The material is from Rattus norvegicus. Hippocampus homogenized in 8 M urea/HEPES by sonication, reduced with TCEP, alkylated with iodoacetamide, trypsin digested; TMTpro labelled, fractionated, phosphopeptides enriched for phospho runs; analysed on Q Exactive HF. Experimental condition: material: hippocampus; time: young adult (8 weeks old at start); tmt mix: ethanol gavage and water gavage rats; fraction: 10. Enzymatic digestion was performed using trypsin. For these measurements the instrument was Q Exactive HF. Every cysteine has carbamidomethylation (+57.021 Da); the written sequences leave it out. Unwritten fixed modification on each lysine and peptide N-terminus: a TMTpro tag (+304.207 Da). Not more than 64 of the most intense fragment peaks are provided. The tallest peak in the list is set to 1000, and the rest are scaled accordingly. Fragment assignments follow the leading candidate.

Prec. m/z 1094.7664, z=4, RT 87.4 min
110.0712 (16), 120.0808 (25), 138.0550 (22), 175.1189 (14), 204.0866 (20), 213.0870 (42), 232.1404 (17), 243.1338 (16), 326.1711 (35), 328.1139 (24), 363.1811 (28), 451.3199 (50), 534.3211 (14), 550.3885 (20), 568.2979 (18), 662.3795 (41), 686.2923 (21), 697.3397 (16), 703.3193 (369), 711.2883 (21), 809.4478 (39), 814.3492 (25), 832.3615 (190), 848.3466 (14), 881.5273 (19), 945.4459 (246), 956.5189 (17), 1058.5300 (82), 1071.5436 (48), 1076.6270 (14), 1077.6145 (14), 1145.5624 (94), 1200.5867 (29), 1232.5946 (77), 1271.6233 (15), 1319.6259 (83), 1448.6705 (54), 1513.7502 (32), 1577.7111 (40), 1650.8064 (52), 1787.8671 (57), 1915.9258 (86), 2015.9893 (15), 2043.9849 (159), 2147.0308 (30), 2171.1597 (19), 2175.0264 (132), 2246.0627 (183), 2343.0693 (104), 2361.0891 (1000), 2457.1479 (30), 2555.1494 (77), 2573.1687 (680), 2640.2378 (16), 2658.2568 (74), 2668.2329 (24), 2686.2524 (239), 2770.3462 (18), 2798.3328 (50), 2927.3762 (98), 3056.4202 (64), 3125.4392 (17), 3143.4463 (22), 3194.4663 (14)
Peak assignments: y1 = 175.1189, y2 = 232.1404, y3 = 363.1811, y6 = 703.3193, y7 = 832.3615, y8 = 945.4459, y9 = 1058.5300, y10 = 1145.5624, y11 = 1232.5946, y12 = 1319.6259, y13 = 1448.6705, y14 = 1577.7111, b2 = 534.3211, b3 = 662.3795, b4 = 809.4478, b5 = 956.5189, b6 = 1071.5436, b7 = 1200.5867, b8 = 1271.6233, b10 = 1513.7502, b11 = 1650.8064, b12 = 1787.8671, b13 = 1915.9258, b14 = 2043.9849, b15 = 2175.0264, b16 = 2246.0627, b17 = 2361.0891, b19 = 2573.1687, b20 = 2686.2524, y6-NH3 = 686.2923, y7-H2O = 814.3492, b17-H2O = 2343.0693, b19-H2O = 2555.1494, b20-H2O = 2668.2329, a14 = 2015.9893, a15 = 2147.0308, a20 = 2658.2568, int(DP) = 213.0870, int(EL) = 243.1338, int(PDL) = 326.1711, int(DPD) = 328.1139, int(PDLLE) = 568.2979, int(PDLLEE) = 697.3397, imm. H = 110.0712, imm. F = 120.0808
Proposed sequence: TQQFFDEAELHHQQMADPDLLEESSSLLEPNEMGR
P(correct): 99%
Elemental formula: C181[13C]7H288N48[15N]2O66S2
Calculated monoisotopic mass: 4375.0334 Da
Precursor mass error: +0.7 ppm
Protein match: V-type proton ATPase subunit a (Atp6v0a1, Q2I6B4)
Protein positions: 135-169
Residues whose order the peaks leave open: T1-Q2, E9-L10, P18-D19, P30-E32